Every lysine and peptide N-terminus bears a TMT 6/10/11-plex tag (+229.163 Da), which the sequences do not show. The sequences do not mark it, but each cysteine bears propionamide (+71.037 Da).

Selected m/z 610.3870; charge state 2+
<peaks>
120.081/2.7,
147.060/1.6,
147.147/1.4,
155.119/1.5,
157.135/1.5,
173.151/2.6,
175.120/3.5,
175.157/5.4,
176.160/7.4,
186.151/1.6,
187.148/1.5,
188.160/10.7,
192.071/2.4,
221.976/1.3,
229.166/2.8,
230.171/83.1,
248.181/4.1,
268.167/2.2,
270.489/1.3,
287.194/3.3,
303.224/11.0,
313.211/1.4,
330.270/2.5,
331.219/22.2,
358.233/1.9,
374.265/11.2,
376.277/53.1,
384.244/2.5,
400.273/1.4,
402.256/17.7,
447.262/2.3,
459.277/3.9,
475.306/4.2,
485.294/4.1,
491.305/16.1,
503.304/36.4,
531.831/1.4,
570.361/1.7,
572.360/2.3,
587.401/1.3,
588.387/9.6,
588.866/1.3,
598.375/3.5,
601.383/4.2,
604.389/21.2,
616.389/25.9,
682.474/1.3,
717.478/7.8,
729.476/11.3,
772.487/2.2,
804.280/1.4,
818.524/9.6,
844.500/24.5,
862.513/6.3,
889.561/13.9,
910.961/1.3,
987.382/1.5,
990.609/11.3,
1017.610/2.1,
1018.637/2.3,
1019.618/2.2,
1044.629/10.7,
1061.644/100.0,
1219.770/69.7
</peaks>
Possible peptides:
1. TATILDK, high, 99%
Molecular formula: C49[13C]8H100N10[15N]2O16
Precursor mass error: +0.4 ppm
Matched intensity: 66%
Cleavages seen: 6 of 6
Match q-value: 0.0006
Interpreted peaks: {"y1 +K": 376.277, "y2 +D": 491.305, "y3 +L": 604.389, "y4 +I": 717.478, "y5 +T": 818.524, "y6 +A": 889.561, "b1 +T": 331.219, "b2 +A": 402.256, "b3 +T": 503.304, "b4 +I": 616.389, "b5 +L": 729.476, "b6 +D": 844.500, "b2-H2O": 384.244, "b3-H2O": 485.294, "b4-H2O": 598.375, "a1": 303.224, "a2": 374.265, "a3": 475.306, "prec-H2O++": 601.383, "prec": 1219.770, "cleaved tag": 230.171}

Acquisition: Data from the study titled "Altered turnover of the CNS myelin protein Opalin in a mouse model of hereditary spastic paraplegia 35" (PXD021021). This one is from Mus musculus. The sample: material: brain myelin; mixed conditions: wild type and FA2H knockout at 6, 13 and 17 months. Proteolytic enzyme: trypsin. The data come from LTQ Orbitrap Velos. Fragment peaks have been charge-reduced to 1+ wherever their charge could be determined.